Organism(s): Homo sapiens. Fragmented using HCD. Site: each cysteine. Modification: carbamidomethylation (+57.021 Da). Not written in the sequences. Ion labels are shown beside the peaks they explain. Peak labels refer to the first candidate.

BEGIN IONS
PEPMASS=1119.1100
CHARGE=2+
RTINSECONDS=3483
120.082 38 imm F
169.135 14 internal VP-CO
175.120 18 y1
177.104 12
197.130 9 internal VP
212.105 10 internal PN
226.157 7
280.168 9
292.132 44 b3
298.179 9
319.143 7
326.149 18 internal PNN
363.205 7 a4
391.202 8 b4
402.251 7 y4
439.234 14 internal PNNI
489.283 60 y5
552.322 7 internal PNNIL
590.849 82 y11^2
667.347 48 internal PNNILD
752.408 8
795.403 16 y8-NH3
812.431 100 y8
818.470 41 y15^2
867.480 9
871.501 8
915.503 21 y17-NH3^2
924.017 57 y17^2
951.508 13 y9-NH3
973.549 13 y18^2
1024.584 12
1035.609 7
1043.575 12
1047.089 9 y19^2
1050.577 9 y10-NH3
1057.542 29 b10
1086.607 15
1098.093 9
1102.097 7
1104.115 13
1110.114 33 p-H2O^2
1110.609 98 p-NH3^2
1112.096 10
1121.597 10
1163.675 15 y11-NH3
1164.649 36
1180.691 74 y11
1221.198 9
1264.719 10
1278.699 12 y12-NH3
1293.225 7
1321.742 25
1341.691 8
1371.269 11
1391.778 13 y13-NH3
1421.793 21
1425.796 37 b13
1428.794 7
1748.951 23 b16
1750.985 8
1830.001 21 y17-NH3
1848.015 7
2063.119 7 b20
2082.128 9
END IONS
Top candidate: SGFVPNNILDIVRPPESGLGR
Match confidence: fairly high, 90%
Mods: none | Molecular formula: C99H161N29O30 | Mass error: +4.0 ppm | Matched intensity: 76% | Backbone bonds with an ion: 9 of 20 | Source protein: Epidermal growth factor receptor kinase substrate 8 (EPS8, Q12929) | Location: 577-597 | Organism: Homo sapiens | Precursor neutral mass: 2236.205 Da | Order not shown by the fragments: S1-G2, P5-N6, N7-D10, I11-R13, P14-E16, G18-G20